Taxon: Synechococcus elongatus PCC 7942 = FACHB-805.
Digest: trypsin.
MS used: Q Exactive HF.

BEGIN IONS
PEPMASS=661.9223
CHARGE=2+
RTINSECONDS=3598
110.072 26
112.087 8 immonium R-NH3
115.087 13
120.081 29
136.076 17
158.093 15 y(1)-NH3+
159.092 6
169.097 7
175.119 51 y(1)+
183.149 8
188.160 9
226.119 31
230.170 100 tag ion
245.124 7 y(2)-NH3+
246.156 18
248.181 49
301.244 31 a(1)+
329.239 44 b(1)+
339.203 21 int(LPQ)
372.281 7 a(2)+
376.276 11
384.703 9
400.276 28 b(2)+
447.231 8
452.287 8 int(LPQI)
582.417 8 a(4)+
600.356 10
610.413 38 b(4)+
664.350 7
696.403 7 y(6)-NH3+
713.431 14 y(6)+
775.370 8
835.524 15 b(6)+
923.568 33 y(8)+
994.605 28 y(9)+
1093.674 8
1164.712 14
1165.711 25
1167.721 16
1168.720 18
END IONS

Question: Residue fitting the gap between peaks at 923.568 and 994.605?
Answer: Between the peaks lies a gap of 71.037, matching alanine (A), for which the residue mass is 71.037.

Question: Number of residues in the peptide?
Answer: 10 residues in total.

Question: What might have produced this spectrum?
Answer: [+229.1629]-VAPLPQIISR
Chance of being right: 0.99

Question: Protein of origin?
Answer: DRTGG domain-containing protein (Synpcc7942_0863, Q31PX6), residues 318 to 327.